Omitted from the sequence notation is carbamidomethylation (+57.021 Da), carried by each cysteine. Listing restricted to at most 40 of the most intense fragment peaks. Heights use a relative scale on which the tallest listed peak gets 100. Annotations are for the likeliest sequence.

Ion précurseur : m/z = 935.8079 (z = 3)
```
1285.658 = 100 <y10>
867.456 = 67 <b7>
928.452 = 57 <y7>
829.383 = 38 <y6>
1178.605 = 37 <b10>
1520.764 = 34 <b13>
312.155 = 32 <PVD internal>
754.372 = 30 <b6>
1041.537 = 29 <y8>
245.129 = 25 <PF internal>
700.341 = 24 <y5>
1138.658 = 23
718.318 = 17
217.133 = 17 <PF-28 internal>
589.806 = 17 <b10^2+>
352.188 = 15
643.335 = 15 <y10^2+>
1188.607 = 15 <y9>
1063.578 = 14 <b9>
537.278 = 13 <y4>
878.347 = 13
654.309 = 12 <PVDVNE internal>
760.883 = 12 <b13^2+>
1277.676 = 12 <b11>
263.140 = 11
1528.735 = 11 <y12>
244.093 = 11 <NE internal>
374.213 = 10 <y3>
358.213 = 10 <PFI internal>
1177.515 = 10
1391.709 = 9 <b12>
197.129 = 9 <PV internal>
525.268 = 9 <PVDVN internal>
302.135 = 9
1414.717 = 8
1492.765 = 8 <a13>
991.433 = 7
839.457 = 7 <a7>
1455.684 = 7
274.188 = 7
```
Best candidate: LPEREEIPVDVNEPFIVEYYAQR
Match probability: 0.99
Competing matches: none
Molecular formula: C128H193N31O40
Calculated mass: 2804.4021 Da
Precursor mass error: -0.1 ppm
Bonds covered: 14 of 22
Protein match: Small ribosomal subunit protein uS4B (rpsD2, Q1CXF1)
Residues: 187-209
Order not shown by the fragments: L1-E6, P8-V9, A21-R23

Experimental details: Source species: Myxococcus xanthus DK 1622. Sample conditions: strain: DK1622 derivative. The protease here was trypsin. The mass spectrometer was Q Exactive.